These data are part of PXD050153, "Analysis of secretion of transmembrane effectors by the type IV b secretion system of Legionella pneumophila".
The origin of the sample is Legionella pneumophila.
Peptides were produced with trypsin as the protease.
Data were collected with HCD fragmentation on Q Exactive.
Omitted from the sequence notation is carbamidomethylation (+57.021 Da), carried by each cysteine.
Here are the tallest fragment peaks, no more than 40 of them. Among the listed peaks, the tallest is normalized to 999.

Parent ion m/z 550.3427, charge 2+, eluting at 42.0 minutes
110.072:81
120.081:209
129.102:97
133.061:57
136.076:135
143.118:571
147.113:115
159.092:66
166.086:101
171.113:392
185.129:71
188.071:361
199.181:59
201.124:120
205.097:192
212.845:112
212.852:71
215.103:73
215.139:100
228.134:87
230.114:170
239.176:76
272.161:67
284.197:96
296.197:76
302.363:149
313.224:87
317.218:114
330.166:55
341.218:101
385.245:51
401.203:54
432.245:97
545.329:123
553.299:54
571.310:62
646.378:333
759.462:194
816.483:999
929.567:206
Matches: {"GLIGLTLDAVK": "very high"}
Mods: none
Formula: C50H90N12O15
Measured neutral mass: 1098.671 Da
Stretches of unproven order: G1-L2, A9-V10
Marked peaks:
| m/z | ion |
|---|---|
| 816.483 | y8 |
| 143.118 | a2 |
| 171.113 | b2 |
| 646.378 | y6 |
| 929.567 | y9 |
| 759.462 | y7 |
| 545.329 | y5 |
| 147.113 | y1 |
| 317.218 | y3 |
| 341.218 | b4 |
| 215.139 | internal LT |
| 432.245 | y4 |
| 129.102 | y1-H2O |
| 284.197 | b3 |
| 313.224 | a4 |
| 272.161 | internal GLT |
| 330.166 | internal TLD |
| 401.203 | internal TLDA |
| 385.245 | internal IGLT |